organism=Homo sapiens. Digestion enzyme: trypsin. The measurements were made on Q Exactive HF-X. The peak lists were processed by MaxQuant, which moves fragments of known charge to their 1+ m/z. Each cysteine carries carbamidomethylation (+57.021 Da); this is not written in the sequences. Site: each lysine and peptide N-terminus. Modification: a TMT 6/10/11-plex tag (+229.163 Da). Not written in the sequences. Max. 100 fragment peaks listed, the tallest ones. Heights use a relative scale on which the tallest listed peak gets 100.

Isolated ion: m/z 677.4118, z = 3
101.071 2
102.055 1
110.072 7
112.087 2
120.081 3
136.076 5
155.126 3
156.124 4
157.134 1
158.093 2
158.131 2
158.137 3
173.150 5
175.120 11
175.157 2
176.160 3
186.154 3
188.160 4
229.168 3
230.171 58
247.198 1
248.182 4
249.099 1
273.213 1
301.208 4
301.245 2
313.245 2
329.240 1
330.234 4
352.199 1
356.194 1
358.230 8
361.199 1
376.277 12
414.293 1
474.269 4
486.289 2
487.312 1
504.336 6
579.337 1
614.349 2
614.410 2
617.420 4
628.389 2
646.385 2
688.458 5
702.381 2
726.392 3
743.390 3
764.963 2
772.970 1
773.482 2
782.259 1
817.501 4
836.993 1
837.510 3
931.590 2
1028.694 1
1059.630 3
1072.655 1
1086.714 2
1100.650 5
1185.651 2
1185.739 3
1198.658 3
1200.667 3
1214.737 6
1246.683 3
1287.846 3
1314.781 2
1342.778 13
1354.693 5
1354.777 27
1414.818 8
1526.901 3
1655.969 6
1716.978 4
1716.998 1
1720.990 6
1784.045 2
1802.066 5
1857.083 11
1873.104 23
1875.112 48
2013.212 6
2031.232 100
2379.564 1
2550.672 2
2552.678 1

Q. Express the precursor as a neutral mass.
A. 2029.214 Da, found by subtracting 1.00728 from the m/z and multiplying the difference by 3.

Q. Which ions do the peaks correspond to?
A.
376.277,y1 +K
504.336,y2 +Q
617.420,y3 +L
688.458,y4 +A
817.501,y5 +E
1287.846,y7 +KL
772.970,y9++ +QE
358.230,b1 +Q
486.289,b2 +Q
614.349,b3 +Q
743.390,b4 +E
1100.650,b5 +K
1342.778,b7 +LE
1526.901,b9 +AL
487.312,y2-NH3
1655.969,y10-NH3
330.234,a1
1072.655,a5
1314.781,a7
101.071,Q immonium
102.055,E immonium
230.171,whole tag

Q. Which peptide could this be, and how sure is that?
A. QQQEKLEALQK
Match confidence: almost certain, 99%

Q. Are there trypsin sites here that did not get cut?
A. The count is 1, after K5.

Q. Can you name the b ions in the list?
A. b1, b2, b3, b4, b5, b7 and b9.

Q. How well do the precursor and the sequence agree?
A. Calculated m/z: 677.4120; error: -0.2 ppm.

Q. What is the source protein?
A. ATPase MORC2 (MORC2, Q9Y6X9), residues 570 to 580.